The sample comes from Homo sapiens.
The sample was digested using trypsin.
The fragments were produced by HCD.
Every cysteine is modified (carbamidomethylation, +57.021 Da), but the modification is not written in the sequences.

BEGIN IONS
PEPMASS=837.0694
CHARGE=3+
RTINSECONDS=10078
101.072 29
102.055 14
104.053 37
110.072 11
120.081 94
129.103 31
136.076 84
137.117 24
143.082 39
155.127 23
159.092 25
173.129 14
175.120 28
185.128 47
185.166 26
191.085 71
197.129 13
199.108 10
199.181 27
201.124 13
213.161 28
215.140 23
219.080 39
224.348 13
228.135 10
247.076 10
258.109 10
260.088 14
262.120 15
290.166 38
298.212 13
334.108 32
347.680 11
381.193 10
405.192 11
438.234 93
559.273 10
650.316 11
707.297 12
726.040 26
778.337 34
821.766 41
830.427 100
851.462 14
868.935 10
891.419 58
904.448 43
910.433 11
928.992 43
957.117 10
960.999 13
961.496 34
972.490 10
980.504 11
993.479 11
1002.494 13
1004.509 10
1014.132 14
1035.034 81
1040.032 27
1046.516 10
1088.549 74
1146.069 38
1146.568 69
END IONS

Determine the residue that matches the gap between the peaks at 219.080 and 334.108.
With a residue mass of 115.027, aspartate (D) matches the gap of 115.028.

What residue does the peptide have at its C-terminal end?
Arginine (R).

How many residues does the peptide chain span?
Its length is 23 residues.

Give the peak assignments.
175.12 (y1 +R), 707.30 (y6), 778.34 (y7 +A), 891.42 (y8 +L), 1004.51 (y9 +I), 868.94 (y15 2+), 904.45 (y16 2+ +A), 961.00 (y17 2+ +L), 1040.03 (y19 2+ +SA), 1088.55 (y20 2+ +P), 726.04 (y20 3+), 1146.07 (y21 2+ +D), 219.08 (b2 +SM), 334.11 (b3 +D), 191.09 (a2), 298.21 (internal ILA), 104.05 (immonium M), 120.08 (immonium F), 1146.57 (y21 2+ 13C)

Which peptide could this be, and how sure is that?
SMDPSALASDRFNLILADTNSDR 99%